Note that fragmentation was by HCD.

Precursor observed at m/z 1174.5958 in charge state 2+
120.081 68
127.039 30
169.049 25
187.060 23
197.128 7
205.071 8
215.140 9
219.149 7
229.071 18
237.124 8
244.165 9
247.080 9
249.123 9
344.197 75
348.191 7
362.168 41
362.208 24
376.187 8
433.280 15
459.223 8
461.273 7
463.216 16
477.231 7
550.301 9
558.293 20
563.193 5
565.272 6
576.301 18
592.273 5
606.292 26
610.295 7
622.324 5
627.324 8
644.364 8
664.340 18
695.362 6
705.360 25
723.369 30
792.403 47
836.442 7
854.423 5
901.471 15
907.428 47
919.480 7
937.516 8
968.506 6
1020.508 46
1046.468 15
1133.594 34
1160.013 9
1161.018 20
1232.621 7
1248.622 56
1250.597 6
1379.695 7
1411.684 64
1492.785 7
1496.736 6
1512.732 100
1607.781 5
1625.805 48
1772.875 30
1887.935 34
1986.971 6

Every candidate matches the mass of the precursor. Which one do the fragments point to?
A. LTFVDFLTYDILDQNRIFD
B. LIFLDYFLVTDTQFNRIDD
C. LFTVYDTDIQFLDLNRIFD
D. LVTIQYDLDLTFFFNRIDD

A: LTFVDFLTYDILDQNRIFD. Matches (b and y ions) = 20 for A, 2 for B, 6 for C and 0 for D.

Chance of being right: 0.99
Annotated peaks: 550.30 -> y4, 664.34 -> y5, 792.40 -> y6, 907.43 -> y7, 1020.51 -> y8, 1133.59 -> y9, 1248.62 -> y10, 1411.68 -> y11, 1512.73 -> y12, 1625.81 -> y13, 1772.88 -> y14, 1887.94 -> y15, 1986.97 -> y16, 215.14 -> b2, 362.21 -> b3, 461.27 -> b4, 576.30 -> b5, 723.37 -> b6, 836.44 -> b7, 937.52 -> b8, 376.19 -> y3-H2O, 1607.78 -> y13-H2O, 197.13 -> b2-H2O, 344.20 -> b3-H2O, 558.29 -> b5-H2O, 705.36 -> b6-H2O, 919.48 -> b8-H2O, 433.28 -> a4, 249.12 -> int(TF), 348.19 -> int(TFV), 362.17 -> int(FVD), 463.22 -> int(TFVD), 477.23 -> int(DFLT), 120.08 -> imm. F